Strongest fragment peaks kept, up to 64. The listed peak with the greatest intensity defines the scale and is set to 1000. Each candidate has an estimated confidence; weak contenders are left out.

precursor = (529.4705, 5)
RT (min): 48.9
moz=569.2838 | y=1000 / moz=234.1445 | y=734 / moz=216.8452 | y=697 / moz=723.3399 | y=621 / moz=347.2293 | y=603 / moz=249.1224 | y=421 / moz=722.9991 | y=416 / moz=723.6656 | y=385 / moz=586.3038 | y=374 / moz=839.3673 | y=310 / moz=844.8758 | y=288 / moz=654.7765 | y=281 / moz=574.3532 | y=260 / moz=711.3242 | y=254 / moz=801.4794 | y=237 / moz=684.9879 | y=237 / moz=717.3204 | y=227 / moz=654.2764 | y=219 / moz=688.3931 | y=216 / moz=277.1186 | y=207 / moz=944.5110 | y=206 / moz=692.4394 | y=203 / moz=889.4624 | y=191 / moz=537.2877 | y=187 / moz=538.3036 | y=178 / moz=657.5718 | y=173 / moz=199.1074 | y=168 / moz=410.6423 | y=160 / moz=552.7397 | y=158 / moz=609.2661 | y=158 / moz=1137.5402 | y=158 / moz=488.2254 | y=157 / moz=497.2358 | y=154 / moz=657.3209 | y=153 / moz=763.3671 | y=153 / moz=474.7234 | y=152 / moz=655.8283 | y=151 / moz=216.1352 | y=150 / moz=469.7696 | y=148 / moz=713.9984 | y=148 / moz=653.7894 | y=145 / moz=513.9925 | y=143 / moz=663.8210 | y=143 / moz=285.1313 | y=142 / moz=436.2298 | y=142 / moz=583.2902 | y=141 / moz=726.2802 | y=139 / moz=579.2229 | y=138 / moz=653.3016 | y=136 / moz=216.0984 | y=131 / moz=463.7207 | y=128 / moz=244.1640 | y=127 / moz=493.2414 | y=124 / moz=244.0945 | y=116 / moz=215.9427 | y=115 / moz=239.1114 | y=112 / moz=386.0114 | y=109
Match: QSDHQFLHQSNVFHHINNILSK
Reliability: 90%
Alternatives: none in contention
Modified residues: none
Elemental formula: C117H175N37O34
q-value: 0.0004
Source protein: E3 ubiquitin-protein ligase MYCBP2 (Mycbp2, Q7TPH6)
Neutral mass: 2642.316 Da
Stretches of unproven order: Q1-S2, D3-H8, Q9-V12, N18-I19, S21-K22
Assigned peaks: y2+ (234.1445), y3+ (347.2293), y5+ (574.3532), y6+ (688.3931), y7+ (801.4794), y8++ (469.7696), y9++ (538.3036), b2+ (216.0984), b8++ (497.2358), b12++ (711.3242), y2-H2O+ (216.1352), b5-NH3+ (579.2229), b6-NH3+ (726.2802), b7-NH3+ (839.3673), b8-H2O++ (488.2254), b9-NH3++ (552.7397), b14-NH3++ (844.8758)

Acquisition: The specimen is from Mus musculus. NP40 lysis; anti-ARAF immunoprecipitation with protein-A magnetic beads; on-bead trypsin/LysC digestion; C18 StageTip desalting; nanoLC on a 50 cm C18 column; Q Exactive HF-X, data-dependent top-20 HCD, label-free. Recorded for this sample: strain: NRAS-mutated mouse melanoma cells; material: cultured melanoma cells; medium: HAM F-12 with 10% fetal bovine serum; extract: anti-ARAF immunoprecipitation, on-bead tryptic digest. Proteins were proteolysed with trypsin. These are HCD spectra acquired on Q Exactive HF-X.